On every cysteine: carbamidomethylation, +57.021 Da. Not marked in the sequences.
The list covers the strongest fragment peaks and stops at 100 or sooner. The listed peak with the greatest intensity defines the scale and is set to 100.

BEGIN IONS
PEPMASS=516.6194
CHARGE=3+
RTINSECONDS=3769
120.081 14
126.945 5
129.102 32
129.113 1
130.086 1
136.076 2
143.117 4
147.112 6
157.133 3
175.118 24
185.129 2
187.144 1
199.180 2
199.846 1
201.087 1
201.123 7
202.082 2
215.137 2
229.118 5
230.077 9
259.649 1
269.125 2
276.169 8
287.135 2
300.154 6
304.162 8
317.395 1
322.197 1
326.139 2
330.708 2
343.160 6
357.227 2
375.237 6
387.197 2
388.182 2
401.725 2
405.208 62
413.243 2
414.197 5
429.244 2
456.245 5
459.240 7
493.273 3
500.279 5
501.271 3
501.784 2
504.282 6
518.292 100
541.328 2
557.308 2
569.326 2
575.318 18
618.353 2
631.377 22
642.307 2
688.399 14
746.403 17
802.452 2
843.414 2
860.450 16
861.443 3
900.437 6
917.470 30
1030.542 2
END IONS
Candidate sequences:
1) FKVEAINDLLTER	very high, 98%
Chemical formula: C69H114N18O22 | Monoisotopic mass: 1546.8355 Da | Precursor mass error: +0.6 ppm | Cleavages seen: 11 of 12 | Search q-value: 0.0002 | Source protein: EF-hand domain-containing protein (AWC38_SpisGene4014, A0A2B4SRV3) | Taxon: Stylophora pistillata
Ion assignments: 120.081 [imm(F)], 129.113 [imm(R)], 157.133 [internal-AI-28], 175.118 [y1], 185.129 [internal-AI], 187.144 [internal-LT-28], 201.087 [internal-EA], 201.123 [internal-VE-28], 202.082 [internal-ND-28], 215.137 [internal-LT], 229.118 [internal-VE], 230.077 [internal-ND], 259.649 [y4(2+)], 276.169 [b2], 287.135 [y2-17], 300.154 [internal-VEA], 304.162 [y2], 343.160 [internal-IND], 357.227 [b3-18], 375.237 [b3], 387.197 [y3-18], 388.182 [y3-17], 401.725 [b7(2+)], 405.208 [y3], 414.197 [internal-AIND], 456.245 [internal-INDL], 459.240 [b8(2+)], 500.279 [y4-18], 501.271 [y4-17], 504.282 [b4], 518.292 [y4], 557.308 [b5-18], 575.318 [b5], 631.377 [y5], 688.399 [b6], 746.403 [y6], 802.452 [b7], 843.414 [y7-17], 860.450 [y7], 900.437 [b8-17], 917.470 [b8], 1030.542 [b9]

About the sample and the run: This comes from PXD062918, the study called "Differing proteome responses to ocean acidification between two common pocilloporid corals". The sample was prepared from Stylophora pistillata. Protease used: trypsin. Which fragmentation method? HCD.